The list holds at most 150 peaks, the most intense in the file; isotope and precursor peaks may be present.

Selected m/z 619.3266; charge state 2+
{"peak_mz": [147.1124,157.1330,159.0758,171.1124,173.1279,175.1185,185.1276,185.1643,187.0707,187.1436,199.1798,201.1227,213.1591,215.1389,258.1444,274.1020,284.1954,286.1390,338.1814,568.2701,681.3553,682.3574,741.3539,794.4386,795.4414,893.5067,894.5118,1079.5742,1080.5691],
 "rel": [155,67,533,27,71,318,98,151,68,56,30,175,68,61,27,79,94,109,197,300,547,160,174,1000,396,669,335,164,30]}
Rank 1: ASDAVLLTEYR (99%)
Calculated monoisotopic mass: 1236.6350 Da
Precursor mass error: +2.9 ppm
Matched intensity: 87%
Bond coverage: 8 of 10
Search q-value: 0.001
Observed mass: 1236.639 Da
Peak annotations: 159.08 (b_2) | 171.11 (internal-AV) | 175.12 (y_1) | 185.16 (internal-VL-CO) | 187.07 (internal-DA) | 187.14 (internal-LT-CO) | 213.16 (internal-VL) | 215.14 (internal-LT) | 274.10 (b_3) | 284.20 (internal-AVL) | 286.14 (internal-DAV) | 338.18 (y_2) | 568.27 (y_4) | 681.36 (y_5) | 682.36 (y_5 isotope) | 794.44 (y_6) | 795.44 (y_6 isotope) | 893.51 (y_7) | 894.51 (y_7 isotope) | 1079.57 (y_9) | 1080.57 (y_9 isotope)

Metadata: Sample conditions: organism: Homo sapiens; material: dental calculus (ancient). Enzymatic digestion was performed using trypsin. The measurements were made on Q Exactive HF.